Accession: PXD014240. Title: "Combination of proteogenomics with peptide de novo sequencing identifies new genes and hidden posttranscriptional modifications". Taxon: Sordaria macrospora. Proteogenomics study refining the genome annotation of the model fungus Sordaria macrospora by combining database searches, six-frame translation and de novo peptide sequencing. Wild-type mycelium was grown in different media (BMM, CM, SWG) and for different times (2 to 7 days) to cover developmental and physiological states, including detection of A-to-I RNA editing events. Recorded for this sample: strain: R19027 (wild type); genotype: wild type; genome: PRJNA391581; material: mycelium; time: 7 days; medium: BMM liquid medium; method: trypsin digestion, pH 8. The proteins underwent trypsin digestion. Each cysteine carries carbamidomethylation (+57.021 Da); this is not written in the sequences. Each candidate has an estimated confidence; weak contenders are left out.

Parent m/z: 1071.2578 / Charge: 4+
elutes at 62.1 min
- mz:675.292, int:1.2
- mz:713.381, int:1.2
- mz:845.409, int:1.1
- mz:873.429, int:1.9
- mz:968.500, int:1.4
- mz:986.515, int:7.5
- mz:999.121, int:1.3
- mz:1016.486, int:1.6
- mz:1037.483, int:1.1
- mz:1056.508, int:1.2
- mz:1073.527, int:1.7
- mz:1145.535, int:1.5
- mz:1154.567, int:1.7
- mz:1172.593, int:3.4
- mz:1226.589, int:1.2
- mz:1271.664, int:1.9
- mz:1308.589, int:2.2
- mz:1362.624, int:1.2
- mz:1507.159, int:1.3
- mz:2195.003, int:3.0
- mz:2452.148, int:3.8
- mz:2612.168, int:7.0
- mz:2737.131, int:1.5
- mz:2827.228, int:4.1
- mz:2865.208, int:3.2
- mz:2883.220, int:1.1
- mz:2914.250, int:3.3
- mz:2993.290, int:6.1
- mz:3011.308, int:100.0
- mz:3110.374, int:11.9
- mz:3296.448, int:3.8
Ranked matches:
1. VVLDTGSSNLWVPSSQCGSIACYLHNKYESSESSTYKK (prob. 0.90)
Modified residues: only the fixed ones; Formula: C185H285N49O64S2; Precursor mass error: +0.6 ppm; Explained intensity: 92%; Cleavages seen: 14 of 37; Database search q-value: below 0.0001; Source protein: Peptidase A1 domain-containing protein (SMACR_03712, A0A8S8ZYK3); Protein positions: 100-137; Taxon: Sordaria macrospora; Order not shown by the fragments: V1-N9, S15-Q16, G18-S19, A21-K27, S30-E32, S33-K38
Labelled peaks: 3011.308 [y26] | 3110.374 [y27] | 986.515 [b10] | 2612.168 [y22] | 2993.290 [y26-H2O] | 2827.228 [y24] | 3296.448 [y28] | 2452.148 [y21] | 1172.593 [b11] | 2914.250 [y25] | 2195.003 [y18] | 1308.589 [y11] | 1271.664 [b12] | 873.429 [b9] | 1154.567 [y19^2] | 1016.486 [y9] | 1145.535 [y10] | 968.500 [b10-H2O] | 1226.589 [y21^2] | 713.381 [y6] | 1037.483 [y27^3]